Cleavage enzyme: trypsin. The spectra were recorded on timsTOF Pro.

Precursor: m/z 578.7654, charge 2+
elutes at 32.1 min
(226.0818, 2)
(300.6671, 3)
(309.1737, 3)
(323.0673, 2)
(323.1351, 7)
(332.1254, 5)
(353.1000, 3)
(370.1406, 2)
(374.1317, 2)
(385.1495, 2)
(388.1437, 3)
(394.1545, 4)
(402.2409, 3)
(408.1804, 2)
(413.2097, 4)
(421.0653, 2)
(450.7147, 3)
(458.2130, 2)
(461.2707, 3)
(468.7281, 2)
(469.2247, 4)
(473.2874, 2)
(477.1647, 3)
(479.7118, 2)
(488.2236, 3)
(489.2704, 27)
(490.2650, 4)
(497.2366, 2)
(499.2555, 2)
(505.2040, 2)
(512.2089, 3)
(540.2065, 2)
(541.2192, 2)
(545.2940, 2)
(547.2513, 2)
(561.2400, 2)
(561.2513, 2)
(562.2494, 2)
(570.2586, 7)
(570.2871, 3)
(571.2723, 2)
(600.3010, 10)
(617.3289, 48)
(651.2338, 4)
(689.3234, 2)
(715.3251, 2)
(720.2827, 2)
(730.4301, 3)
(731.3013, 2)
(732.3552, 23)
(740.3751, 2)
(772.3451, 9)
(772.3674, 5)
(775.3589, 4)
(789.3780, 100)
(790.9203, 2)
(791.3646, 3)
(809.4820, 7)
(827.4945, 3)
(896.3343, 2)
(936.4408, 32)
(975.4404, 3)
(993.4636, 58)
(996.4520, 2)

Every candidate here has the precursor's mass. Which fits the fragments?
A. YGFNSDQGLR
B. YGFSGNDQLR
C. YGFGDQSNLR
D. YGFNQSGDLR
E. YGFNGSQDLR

YGFGDQSNLR, candidate C.

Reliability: 0.99
Peak identities: y3 (402.2409); y4 (489.2704); y5 (617.3289); y5 2+ (309.1737); y6 (732.3552); y7 (789.3780); y8 (936.4408); y8 2+ (468.7281); y9 (993.4636); y9 2+ (497.2366); b5 (540.2065); y5-NH3 (600.3010); y6-NH3 (715.3251); y7-NH3 (772.3451); y9-H2O (975.4404); y9-H2O 2+ (488.2236); b6-NH3 (651.2338); a5 (512.2089); precursor-NH3 2+ (570.2586); internal-GDQS (388.1437)